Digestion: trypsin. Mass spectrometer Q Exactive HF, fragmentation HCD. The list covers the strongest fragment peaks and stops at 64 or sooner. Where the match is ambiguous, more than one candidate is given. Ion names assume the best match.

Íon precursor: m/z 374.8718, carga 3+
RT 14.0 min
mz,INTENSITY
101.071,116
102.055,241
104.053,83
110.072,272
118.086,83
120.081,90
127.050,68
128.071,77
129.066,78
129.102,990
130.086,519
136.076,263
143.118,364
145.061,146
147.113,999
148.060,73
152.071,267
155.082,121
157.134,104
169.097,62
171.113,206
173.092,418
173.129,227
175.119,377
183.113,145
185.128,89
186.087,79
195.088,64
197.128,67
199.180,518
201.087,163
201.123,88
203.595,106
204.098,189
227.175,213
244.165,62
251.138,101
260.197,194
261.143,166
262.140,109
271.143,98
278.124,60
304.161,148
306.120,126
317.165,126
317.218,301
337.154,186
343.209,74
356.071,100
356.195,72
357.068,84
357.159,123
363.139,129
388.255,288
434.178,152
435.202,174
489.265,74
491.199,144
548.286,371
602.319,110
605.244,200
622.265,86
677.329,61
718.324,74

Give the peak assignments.
a1	101.071
H immonium	110.072
y1-H2O	129.102
y1-NH3	130.086
y1	147.113
b2	186.087
y2	260.197
b3-NH3	306.120
y3	317.218
internal AGNL	356.195
b4-NH3	363.139
y4	388.255
b5-NH3	434.178
y11-NH3 2+	489.265
b6-NH3	491.199
b7-NH3	605.244
b7	622.265
b8-NH3	718.324

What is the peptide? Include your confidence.
QGHGAGNLAGLK, 99%

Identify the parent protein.
Amino acid transporter heavy chain SLC3A2 (SLC3A2, P08195), residues 234 to 245.

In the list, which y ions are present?
y1, y2, y3 and y4.